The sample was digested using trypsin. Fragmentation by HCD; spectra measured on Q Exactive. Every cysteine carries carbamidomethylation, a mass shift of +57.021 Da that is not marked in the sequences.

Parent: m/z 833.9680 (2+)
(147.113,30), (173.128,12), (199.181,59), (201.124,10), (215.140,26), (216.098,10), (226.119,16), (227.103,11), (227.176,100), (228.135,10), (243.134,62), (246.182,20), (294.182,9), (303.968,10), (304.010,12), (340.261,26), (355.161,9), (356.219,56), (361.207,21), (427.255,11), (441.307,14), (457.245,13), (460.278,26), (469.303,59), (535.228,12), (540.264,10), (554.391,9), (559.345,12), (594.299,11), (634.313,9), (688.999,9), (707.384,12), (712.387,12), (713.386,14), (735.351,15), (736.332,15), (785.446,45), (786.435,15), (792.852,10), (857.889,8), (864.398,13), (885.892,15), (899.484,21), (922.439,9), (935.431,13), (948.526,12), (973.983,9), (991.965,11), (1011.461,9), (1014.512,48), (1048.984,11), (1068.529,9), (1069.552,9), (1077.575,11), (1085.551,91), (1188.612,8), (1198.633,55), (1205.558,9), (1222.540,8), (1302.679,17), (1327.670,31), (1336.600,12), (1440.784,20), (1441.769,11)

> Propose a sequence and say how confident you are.
LLLEIADNPEVVDVK (99%)

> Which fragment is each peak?
y1 = 147.11, y2 = 246.18, y3 = 361.21, y4 = 460.28, y5 = 559.35, y7 = 785.45, y8 = 899.48, y9 = 1014.51, y10 = 1085.55, y11 = 1198.63, y12 = 1327.67, b2 = 227.18, b3 = 340.26, b4 = 469.30, y10-17 = 1068.53, a2 = 199.18, a4 = 441.31, internal LE-28 = 215.14, internal PE = 227.10, internal LE = 243.13, internal LLE = 356.22, internal LEIA = 427.26, internal PEVVD = 540.26

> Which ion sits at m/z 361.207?
The signal at m/z 361.207 corresponds to y3, namely the last 3 residues (DVK), charge 1+.

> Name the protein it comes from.
Ankyrin repeat domain 44 (ANKRD44, A0ABI0P6T0), residues 701 to 715.